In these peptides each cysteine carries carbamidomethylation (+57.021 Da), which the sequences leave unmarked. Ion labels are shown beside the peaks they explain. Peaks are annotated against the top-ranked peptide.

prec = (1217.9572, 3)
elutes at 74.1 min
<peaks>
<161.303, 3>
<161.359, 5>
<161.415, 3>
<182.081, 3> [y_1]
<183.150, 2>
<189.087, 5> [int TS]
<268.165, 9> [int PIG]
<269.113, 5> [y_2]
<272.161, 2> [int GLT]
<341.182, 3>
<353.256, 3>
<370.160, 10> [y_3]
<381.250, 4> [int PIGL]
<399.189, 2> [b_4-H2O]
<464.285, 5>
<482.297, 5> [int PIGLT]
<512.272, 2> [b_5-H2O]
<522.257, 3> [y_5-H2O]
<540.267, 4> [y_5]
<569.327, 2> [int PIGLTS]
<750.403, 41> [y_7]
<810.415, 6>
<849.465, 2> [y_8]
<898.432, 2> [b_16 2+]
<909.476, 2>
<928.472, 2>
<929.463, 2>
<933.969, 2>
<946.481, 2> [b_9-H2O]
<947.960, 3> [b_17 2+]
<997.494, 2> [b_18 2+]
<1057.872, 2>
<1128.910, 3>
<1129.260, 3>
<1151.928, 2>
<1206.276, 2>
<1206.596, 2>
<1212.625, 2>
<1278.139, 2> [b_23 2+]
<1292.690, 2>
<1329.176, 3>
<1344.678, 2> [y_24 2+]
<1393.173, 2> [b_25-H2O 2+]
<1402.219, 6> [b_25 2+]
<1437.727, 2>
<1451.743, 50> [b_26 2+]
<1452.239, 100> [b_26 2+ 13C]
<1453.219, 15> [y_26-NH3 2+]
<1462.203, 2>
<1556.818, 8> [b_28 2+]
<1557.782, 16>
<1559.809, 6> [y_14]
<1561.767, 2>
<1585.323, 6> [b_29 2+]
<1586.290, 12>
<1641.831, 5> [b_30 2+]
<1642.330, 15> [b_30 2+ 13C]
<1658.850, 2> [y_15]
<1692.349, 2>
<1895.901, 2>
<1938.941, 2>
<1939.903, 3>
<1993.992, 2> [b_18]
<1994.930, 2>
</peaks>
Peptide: SIESISLSFPKPCSDFVVVPVHETFVPIGLTSY
Estimated probability: 90%
Formula: C170H259N37O50S
Theoretical neutral mass: 3650.8582 Da
Species: Schizosaccharomyces pombe
Termini: one end was not made by the enzyme
Order not fixed by the main ion series: S1-F9, P10-F16, P20-E23, T24-F25, P27-I28

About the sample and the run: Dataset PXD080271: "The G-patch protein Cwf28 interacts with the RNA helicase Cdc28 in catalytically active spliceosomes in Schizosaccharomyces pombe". The specimen is from Schizosaccharomyces pombe. Sample conditions: strain: h- cwf28-TAP::KanMX4; genotype: Cwf28 C-terminally TAP-tagged; material: tandem affinity purification eluate from cells; treatment: bait: Cwf28-TAP; medium: YE + 5S, 32 °C; extract: tandem affinity purification, tryptic digest. The proteins underwent trypsin digestion. MS2 spectra: HCD, acquired on LTQ Orbitrap Elite.